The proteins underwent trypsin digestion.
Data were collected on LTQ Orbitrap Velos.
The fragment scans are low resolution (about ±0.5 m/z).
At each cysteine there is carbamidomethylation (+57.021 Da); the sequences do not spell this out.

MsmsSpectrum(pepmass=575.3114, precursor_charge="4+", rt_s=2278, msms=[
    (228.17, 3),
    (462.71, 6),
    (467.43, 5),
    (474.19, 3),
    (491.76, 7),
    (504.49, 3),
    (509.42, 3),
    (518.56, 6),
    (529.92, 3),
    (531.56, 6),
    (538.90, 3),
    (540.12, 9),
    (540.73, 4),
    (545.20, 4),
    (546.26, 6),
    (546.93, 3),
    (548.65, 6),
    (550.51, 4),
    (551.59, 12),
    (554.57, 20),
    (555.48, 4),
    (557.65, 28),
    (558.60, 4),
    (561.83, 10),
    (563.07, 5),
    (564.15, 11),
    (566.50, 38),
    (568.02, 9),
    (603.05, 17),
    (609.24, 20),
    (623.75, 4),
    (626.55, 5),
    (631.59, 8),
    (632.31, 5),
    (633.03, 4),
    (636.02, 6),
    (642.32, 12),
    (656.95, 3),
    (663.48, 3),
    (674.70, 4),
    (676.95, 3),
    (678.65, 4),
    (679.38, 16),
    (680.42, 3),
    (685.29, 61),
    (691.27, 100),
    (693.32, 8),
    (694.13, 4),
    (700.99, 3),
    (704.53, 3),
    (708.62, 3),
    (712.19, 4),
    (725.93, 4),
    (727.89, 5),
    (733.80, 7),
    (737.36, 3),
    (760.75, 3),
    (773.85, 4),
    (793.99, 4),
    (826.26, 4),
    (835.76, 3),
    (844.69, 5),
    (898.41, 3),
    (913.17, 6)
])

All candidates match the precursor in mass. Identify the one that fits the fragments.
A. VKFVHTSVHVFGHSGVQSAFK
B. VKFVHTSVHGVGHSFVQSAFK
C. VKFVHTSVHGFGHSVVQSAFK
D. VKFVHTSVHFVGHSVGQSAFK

Option: B; peptide: VKFVHTSVHGVGHSFVQSAFK.

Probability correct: 99%
Fragment assignments: 691.27 -> y(19)³⁺, 685.29 -> y(19)-H2O³⁺ or b(13)-NH3²⁺, 609.24 -> y(17)³⁺, 554.57 -> y(10)²⁺, 679.38 -> y(6), 642.32 -> y(18)³⁺, 693.32 -> b(13)²⁺, 793.99 -> y(15)²⁺, 228.17 -> b(2), 474.19 -> b(4), 680.42 -> y(6) M+1, 700.99 -> y(13)²⁺, 898.41 -> b(8)